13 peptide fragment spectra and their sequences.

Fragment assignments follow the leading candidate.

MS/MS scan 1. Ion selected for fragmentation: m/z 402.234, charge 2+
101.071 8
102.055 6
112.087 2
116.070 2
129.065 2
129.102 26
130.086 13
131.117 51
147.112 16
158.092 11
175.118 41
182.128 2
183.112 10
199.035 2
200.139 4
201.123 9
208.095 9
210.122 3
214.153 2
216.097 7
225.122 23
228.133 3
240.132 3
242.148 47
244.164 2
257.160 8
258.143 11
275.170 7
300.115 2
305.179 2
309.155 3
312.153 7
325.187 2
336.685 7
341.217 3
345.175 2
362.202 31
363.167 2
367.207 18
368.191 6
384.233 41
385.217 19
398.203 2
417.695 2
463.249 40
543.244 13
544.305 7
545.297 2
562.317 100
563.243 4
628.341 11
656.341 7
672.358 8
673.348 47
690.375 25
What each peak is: 101.071 (Imm-Q) | 129.102 (y1-18) | 130.086 (y1-17) | 147.112 (y1) | 183.112 (internal VT-18) | 200.139 (internal QV-28) | 201.123 (internal VT) | 214.153 (a2) | 216.097 (internal SQ) | 225.122 (b2-17) | 228.133 (internal QV) | 242.148 (b2) | 257.160 (y2-18) | 258.143 (y2-17) | 275.170 (y2) | 336.685 (y6-18^2) | 341.217 (b3) | 345.175 (y3-17) | 362.202 (y3) | 463.249 (y4) | 544.305 (y5-18) | 562.317 (y5) | 672.358 (y6-18) | 673.348 (y6-17) | 690.375 (y6)
Proposed peptide: LQVTSQK
ID confidence: 0.99
Alternatives: none close
Modifications: none
Bonds covered: 6 of 6
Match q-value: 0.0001

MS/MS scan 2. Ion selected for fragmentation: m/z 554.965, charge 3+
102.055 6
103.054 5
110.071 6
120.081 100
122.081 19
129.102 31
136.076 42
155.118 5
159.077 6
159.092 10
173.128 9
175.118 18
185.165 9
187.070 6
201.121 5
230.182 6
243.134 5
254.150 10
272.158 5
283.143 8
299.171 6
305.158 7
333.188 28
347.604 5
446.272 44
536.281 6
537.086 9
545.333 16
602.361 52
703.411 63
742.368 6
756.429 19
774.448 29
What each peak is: 102.055 (Imm-E) | 120.081 (Imm-F) | 159.077 (b2) | 173.128 (internal SI-28) | 175.118 (y1) | 187.070 (internal EG) | 201.121 (internal SI) | 243.134 (internal IE) | 254.150 (b3-18) | 272.158 (b3) | 333.188 (y3) | 446.272 (y4) | 545.333 (y5) | 602.361 (y6) | 703.411 (y7) | 742.368 (b9) | 756.429 (y8-18) | 774.448 (y8)
Proposed peptide: ASIEGVAGGFATGVLSAR
ID confidence: 0.99
Alternatives: none close
Modifications: none
Bonds covered: 10 of 17
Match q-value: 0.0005

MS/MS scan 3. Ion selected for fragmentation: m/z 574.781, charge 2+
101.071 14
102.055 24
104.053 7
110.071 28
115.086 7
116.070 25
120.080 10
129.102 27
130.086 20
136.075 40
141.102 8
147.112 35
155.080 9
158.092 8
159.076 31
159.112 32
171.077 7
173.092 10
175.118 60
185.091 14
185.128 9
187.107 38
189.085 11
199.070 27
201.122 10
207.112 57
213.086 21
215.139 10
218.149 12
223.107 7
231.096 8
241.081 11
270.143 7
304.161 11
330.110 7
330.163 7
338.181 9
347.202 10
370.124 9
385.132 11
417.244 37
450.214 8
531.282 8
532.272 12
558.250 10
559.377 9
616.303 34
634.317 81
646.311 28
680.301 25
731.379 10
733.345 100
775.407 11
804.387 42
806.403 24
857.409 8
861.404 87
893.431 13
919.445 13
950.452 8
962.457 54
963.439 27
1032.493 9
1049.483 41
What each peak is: 102.055 (Imm-E) | 158.092 (y1-17) | 159.112 (a2) | 175.118 (y1) | 187.107 (b2) | 270.143 (b3-18) | 304.161 (y2) | 417.244 (y3) | 532.272 (y4) | 646.311 (y5) | 733.345 (y6) | 804.387 (y7) | 861.404 (y8) | 962.457 (y9) | 1049.483 (y10)
Proposed peptide: VSTGASNDIER
ID confidence: 0.99
Alternatives: none close
Modifications: none
Bonds covered: 10 of 10
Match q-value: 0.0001

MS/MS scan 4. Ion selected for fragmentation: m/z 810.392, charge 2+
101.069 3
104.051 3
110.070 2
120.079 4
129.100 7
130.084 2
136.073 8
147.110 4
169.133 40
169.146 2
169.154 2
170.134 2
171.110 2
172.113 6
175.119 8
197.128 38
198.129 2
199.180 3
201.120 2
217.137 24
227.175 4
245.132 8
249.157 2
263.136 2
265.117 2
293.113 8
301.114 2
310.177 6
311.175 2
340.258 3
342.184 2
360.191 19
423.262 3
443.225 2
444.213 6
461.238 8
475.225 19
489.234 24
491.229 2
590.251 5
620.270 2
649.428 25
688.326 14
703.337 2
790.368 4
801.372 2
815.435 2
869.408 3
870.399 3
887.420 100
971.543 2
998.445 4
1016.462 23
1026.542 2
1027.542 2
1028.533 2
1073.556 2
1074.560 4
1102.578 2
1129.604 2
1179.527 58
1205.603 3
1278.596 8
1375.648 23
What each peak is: 104.051 (Imm-M) | 136.073 (Imm-Y) | 169.133 (internal PV-28) | 175.119 (y1) | 197.128 (internal PV) | 217.137 (a2) | 245.132 (b2) | 265.117 (internal YE-28) | 293.113 (internal YE) | 301.114 (internal GNE) | 342.184 (b3) | 360.191 (internal PVY) | 444.213 (y8^2) | 475.225 (y4) | 489.234 (internal PVYE) | 590.251 (y5) | 688.326 (y12^2) | 703.337 (y6) | 790.368 (y7) | 869.408 (y8-18) | 870.399 (y8-17) | 887.420 (y8) | 998.445 (y9-18) | 1016.462 (y9) | 1179.527 (y10) | 1278.596 (y11) | 1375.648 (y12)
Proposed peptide: MIPVYEPSLDGNER
ID confidence: 0.99
Alternatives: none close
Modifications: none
Bonds covered: 10 of 13
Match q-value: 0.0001

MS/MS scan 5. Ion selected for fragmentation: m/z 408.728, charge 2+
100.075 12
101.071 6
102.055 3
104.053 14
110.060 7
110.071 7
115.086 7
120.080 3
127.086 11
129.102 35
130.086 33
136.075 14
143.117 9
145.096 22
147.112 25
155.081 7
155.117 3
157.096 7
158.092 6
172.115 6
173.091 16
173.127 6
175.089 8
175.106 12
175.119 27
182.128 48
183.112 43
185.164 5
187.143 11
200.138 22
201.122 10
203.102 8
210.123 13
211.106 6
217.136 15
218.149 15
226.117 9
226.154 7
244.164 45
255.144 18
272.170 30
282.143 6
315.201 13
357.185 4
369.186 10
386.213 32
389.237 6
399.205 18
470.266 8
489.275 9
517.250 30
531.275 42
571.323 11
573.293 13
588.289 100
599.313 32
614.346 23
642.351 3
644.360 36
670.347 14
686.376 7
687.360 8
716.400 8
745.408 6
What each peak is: 102.055 (Imm-E) | 129.102 (y1-18) | 130.086 (y1-17) | 145.096 (a2) | 147.112 (y1) | 155.081 (b2-18) | 173.091 (b2) | 226.154 (y2-18) | 244.164 (y2) | 315.201 (y3) | 531.275 (y5) | 573.293 (b6) | 644.360 (y6) | 670.347 (b7) | 745.408 (y7)
Proposed peptide: ATLSEAPK
ID confidence: 0.99
Alternatives: none close
Modifications: none
Bonds covered: 6 of 7
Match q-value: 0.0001

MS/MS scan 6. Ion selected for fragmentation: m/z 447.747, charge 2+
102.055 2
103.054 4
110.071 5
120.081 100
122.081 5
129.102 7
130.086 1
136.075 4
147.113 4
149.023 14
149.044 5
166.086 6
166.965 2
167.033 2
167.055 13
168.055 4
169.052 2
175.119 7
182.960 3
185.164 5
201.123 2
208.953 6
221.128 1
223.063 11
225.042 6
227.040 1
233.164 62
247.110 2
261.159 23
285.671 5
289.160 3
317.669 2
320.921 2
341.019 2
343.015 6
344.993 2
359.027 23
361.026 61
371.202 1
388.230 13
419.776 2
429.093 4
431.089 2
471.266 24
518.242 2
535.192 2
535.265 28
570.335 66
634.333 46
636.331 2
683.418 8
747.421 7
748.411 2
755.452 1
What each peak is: 120.081 (Imm-F) | 175.119 (y1) | 233.164 (a2) | 247.110 (internal VM[Oxidation]) | 261.159 (b2) | 285.671 (y5-64^2) | 289.160 (y2) | 317.669 (y5^2) | 371.202 (y3-17) | 388.230 (y3) | 471.266 (y4-64) | 518.242 (y4-17) | 535.265 (y4) | 570.335 (y5-64) | 634.333 (y5) | 683.418 (y6-64) | 747.421 (y6)
Proposed peptide: FLVM[Oxidation]VNR
ID confidence: 0.99
Alternatives: none close
Modifications: oxidation on M4
Bonds covered: 6 of 6
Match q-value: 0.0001

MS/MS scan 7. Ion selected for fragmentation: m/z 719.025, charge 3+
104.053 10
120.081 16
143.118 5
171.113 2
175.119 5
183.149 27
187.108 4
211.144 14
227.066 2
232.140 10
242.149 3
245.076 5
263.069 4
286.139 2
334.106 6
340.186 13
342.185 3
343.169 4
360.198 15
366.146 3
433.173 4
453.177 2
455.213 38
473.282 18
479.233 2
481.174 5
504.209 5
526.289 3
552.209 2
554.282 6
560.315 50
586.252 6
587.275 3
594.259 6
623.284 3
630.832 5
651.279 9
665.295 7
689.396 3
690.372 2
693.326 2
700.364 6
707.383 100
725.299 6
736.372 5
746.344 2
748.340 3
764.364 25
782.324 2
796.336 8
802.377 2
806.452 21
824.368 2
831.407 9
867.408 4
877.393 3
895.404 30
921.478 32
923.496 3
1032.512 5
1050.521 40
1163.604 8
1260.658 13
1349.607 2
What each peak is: 104.053 (Imm-M) | 120.081 (Imm-F) | 143.118 (a2) | 171.113 (b2) | 175.119 (y1) | 183.149 (internal PI-28) | 211.144 (internal PI) | 227.066 (internal ED-18) | 232.140 (y2) | 242.149 (internal IQ) | 245.076 (internal ED) | 263.069 (internal DM[Oxidation]) | 286.139 (b3) | 334.106 (internal DM[Oxidation]A) | 340.186 (internal PIE) | 342.185 (internal LMP) | 343.169 (y3-17) | 360.198 (y3) | 366.146 (internal M[Oxidation]AF) | 433.173 (b4) | 455.213 (internal PIED) | 473.282 (y4) | 479.233 (internal M[Oxidation]AFL) | 481.174 (internal DM[Oxidation]AF) | 504.209 (b5) | 554.282 (internal PIEDV) | 560.315 (y5) | 623.284 (a6) | 630.832 (y11^2) | 651.279 (b6) | 700.364 (b7-64) | 707.383 (y6) | 736.372 (a7) | 764.364 (b7) | 806.452 (y7) | 831.407 (b8-64) | 867.408 (a8) | 877.393 (b8-18) | 895.404 (b8) | 921.478 (y8) | 1032.512 (y9-18) | 1050.521 (y9) | 1163.604 (y10) | 1260.658 (y11) | 1349.607 (b12)
Proposed peptide: AVDM[Oxidation]AFLMPIEDVFSIQGR
ID confidence: 0.99
Alternatives: none close
Modifications: oxidation on M4
Bonds covered: 17 of 18
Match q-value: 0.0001

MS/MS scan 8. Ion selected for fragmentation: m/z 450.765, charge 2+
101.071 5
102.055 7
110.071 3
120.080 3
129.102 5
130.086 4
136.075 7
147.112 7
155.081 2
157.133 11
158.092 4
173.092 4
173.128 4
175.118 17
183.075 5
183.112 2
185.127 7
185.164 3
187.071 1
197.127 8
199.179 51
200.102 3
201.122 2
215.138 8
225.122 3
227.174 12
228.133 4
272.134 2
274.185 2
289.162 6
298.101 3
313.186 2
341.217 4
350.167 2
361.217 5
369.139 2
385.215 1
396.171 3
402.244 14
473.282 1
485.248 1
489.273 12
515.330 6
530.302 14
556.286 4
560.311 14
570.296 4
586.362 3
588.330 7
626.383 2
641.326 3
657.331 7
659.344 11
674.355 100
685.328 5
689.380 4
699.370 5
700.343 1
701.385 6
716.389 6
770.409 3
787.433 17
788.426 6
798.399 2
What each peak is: 101.071 (Imm-Q) | 158.092 (y1-17) | 175.118 (y1) | 199.179 (a2) | 200.102 (internal AQ) | 227.174 (b2) | 228.133 (internal IN) | 274.185 (y2) | 341.217 (b3) | 361.217 (y3) | 385.215 (y7-18^2) | 489.273 (y4) | 560.311 (y5) | 657.331 (y6-17) | 674.355 (y6) | 770.409 (y7-17) | 787.433 (y7)
Proposed peptide: LINAQSVR
ID confidence: 0.99
Alternatives: none close
Modifications: none
Bonds covered: 7 of 7
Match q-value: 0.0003

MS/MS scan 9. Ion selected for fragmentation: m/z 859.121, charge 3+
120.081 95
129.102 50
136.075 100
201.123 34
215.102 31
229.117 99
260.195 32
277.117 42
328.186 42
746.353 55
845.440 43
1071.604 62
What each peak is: 120.081 (Imm-F) | 129.102 (y1-18) | 201.123 (a2) | 215.102 (internal DV) | 229.117 (b2) | 260.195 (y2) | 277.117 (internal EF) | 328.186 (b3) | 746.353 (y7) | 845.440 (y8) | 1071.604 (y10)
Proposed peptide: LDVETGATVEFDKVLLVANGEDIK
ID confidence: 0.90
Alternatives: none close
Modifications: none
Bonds covered: 6 of 23
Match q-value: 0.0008

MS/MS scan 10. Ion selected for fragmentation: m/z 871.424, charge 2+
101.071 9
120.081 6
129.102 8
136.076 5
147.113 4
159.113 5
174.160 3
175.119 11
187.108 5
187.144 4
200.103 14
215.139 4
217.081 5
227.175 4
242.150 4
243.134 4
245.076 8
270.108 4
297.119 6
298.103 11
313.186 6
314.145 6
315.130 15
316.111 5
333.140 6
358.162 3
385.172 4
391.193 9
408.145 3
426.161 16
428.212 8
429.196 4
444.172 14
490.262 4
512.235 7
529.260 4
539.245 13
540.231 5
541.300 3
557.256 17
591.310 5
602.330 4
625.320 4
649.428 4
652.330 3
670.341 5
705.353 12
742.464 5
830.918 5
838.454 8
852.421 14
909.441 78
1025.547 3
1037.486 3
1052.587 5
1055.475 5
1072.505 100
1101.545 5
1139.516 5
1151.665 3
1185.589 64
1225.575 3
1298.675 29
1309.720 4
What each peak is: 101.071 (Imm-Q) | 120.081 (Imm-F) | 136.076 (Imm-Y) | 159.113 (internal VS-28) | 175.119 (y1) | 187.108 (internal VS) | 200.103 (internal AQ) | 217.081 (a2) | 227.175 (internal LL) | 242.150 (internal QL) | 245.076 (b2) | 298.103 (b3-18) | 313.186 (internal AQL) | 315.130 (internal DAQ) | 316.111 (b3) | 391.193 (y3) | 426.161 (b4-18) | 428.212 (internal DAQL) | 444.172 (b4) | 490.262 (y4) | 529.260 (a5) | 539.245 (b5-18) | 540.231 (b5-17) | 557.256 (b5) | 591.310 (y5) | 652.330 (b6-18) | 670.341 (b6) | 705.353 (y6) | 852.421 (y7) | 909.441 (y8) | 1037.486 (b9) | 1055.475 (y9-17) | 1072.505 (y9) | 1185.589 (y10) | 1298.675 (y11)
Proposed peptide: EDAQLLYGFNTVSER
ID confidence: 0.99
Alternatives: none close
Modifications: none
Bonds covered: 12 of 14
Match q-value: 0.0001

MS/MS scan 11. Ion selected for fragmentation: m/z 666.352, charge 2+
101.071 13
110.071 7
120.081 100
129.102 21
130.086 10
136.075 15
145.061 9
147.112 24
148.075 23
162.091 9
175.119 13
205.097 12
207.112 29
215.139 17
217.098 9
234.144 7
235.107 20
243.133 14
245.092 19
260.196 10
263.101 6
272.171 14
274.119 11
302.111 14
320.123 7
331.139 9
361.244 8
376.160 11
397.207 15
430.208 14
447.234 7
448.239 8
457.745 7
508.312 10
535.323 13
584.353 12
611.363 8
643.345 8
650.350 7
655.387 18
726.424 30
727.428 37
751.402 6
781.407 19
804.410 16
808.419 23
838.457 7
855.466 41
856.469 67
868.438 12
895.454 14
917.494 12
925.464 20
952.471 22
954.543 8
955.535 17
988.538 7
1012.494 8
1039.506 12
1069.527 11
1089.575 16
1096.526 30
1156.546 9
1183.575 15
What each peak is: 129.102 (y1-18) | 130.086 (y1-17) | 147.112 (y1) | 215.139 (a2) | 243.133 (b2) | 397.207 (b4-18) | 448.239 (y4) | 804.410 (y7) | 917.494 (y8) | 988.538 (y9) | 1089.575 (y10)
Proposed peptide: IETAINELETAK
ID confidence: 0.90
Alternatives: none close
Modifications: none
Bonds covered: 6 of 11
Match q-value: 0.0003

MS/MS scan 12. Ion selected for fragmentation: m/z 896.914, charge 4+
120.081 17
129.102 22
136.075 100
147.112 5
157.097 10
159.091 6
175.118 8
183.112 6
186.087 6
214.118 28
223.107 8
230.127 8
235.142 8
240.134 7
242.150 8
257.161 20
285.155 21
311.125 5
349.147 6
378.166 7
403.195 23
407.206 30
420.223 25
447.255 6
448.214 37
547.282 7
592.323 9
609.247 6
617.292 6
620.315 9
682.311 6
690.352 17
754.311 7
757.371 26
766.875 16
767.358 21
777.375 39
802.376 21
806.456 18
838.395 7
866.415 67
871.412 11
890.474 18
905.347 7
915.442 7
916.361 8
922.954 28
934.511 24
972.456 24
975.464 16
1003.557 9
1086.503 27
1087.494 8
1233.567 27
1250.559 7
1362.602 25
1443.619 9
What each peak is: 120.081 (Imm-F) | 129.102 (a2) | 136.075 (Imm-Y) | 157.097 (b2) | 175.118 (y1) | 186.087 (internal GGA) | 214.118 (b3) | 242.150 (internal LGA) | 257.161 (a4) | 285.155 (b4) | 349.147 (internal GGAY) | 378.166 (internal YVD) | 407.206 (y3) | 420.223 (a5) | 448.214 (b5) | 547.282 (b6) | 617.292 (y10^2) | 620.315 (y5) | 757.371 (y6) | 766.875 (y13^2) | 802.376 (y14^2) | 866.415 (y16^2) | 871.412 (y7) | 922.954 (y17^2) | 972.456 (y8) | 1086.503 (y9) | 1233.567 (y10) | 1362.602 (y11)
Proposed peptide: VGGAYVDYGSKDDYSYLGAAGLEFNTNHNVTMR
ID confidence: 0.99
Alternatives: none close
Modifications: none
Bonds covered: 18 of 32
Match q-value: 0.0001

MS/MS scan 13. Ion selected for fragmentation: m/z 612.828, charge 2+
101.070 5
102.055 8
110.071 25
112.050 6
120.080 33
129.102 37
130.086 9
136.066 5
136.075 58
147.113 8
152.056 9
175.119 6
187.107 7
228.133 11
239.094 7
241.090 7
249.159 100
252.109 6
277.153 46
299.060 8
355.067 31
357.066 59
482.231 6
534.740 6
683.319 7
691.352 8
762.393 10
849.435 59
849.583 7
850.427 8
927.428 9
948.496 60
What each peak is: 102.055 (Imm-E) | 129.102 (y1-18) | 130.086 (y1-17) | 136.075 (Imm-Y) | 147.113 (y1) | 187.107 (internal VS) | 249.159 (a2) | 277.153 (b2) | 691.352 (y7) | 762.393 (y8) | 849.435 (y9) | 948.496 (y10)
Proposed peptide: YIVSASSEVAAK
ID confidence: 0.90
Alternatives: none close
Modifications: none
Bonds covered: 5 of 11
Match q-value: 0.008

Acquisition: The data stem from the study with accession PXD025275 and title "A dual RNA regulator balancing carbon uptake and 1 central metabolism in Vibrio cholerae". Source organism: Vibrio cholerae O1 biovar El Tor str. N16961. Experimental condition: material: cell lysate immunoprecipitate; genotype: wild type with empty vector control; treatment: anti-FLAG pull-down; medium: LB; time: mid-log phase. Cleaved with trypsin. Measured on Q Exactive Plus (HCD).